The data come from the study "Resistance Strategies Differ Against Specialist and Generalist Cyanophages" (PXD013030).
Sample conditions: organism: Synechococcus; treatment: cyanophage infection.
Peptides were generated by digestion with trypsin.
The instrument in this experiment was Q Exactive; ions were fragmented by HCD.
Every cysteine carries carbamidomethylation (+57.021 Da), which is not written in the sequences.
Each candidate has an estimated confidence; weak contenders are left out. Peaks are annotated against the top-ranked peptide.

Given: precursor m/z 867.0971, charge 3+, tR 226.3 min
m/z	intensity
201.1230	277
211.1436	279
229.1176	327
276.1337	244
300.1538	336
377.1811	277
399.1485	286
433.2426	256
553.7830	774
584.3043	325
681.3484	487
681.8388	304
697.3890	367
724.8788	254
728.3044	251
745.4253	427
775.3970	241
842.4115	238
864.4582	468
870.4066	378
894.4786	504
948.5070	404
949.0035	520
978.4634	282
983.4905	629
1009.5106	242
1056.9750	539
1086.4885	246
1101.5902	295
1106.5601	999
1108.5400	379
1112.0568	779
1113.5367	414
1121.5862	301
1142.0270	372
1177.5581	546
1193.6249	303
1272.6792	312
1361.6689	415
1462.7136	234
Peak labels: {"842.4115": "y15^2", "1112.0568": "y20^2", "276.1337": "b3 +GAF", "377.1811": "b4 +T"}
Possible sequences:
#1 GAFTPSEILDLASQAGLHDCVLER	tentative, 60%